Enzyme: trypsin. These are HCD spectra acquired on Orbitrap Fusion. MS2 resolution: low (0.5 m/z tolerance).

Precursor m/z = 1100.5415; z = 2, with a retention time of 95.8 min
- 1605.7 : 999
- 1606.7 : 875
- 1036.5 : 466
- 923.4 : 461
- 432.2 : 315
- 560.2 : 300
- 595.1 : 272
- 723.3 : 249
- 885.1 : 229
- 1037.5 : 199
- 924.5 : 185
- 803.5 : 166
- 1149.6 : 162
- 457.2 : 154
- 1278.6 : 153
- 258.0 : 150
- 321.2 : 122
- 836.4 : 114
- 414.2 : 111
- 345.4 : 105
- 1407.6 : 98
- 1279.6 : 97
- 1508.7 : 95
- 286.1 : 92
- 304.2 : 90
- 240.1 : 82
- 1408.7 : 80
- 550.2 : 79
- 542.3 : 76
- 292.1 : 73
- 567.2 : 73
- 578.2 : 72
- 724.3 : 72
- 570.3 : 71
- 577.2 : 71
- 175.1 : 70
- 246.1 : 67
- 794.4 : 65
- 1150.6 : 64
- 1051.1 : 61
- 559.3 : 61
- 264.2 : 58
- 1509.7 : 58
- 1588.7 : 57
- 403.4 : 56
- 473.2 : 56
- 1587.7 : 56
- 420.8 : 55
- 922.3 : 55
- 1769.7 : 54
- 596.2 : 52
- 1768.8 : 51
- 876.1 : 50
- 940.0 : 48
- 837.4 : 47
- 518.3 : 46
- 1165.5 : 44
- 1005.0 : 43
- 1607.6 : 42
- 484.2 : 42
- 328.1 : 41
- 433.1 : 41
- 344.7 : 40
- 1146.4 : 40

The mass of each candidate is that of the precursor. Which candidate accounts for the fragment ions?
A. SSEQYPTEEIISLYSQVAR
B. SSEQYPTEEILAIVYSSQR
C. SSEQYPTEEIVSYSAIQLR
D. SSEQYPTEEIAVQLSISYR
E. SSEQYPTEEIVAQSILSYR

A: SSEQYPTEEIISLYSQVAR. Matched ions (b and y): 23 for A, 17 for B, 16 for C, 16 for D and 16 for E.

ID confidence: high
Peak identities: 246.1 y2, 286.1 b3-H2O, 304.2 b3, 328.1 y3-NH3, 414.2 b4-H2O, 432.2 b4, 433.1 b4 13C, 473.2 y4, 542.3 y5-H2O, 560.2 y5, 567.2 a5, 577.2 b5-H2O, 578.2 b5-NH3, 595.1 b5, 596.2 b5 13C, 723.3 y6, 724.3 y6 13C, 794.4 y14-H2O++, 803.5 y14++, 836.4 y7, 837.4 y7 13C, 876.1 y15-H2O++, 885.1 y15++, 922.3 b8, 923.4 y8, 924.5 y8 13C, 940.0 y16-H2O++, 1036.5 y9, 1037.5 y9 13C, 1146.4 b10-H2O, 1149.6 y10, 1150.6 y10 13C, 1278.6 y11, 1279.6 y11 13C, 1407.6 y12, 1408.7 y12 13C, 1508.7 y13, 1509.7 y13 13C, 1587.7 y14-H2O, 1605.7 y14, 1606.7 y14 13C, 1768.8 y15, 1769.7 y15 13C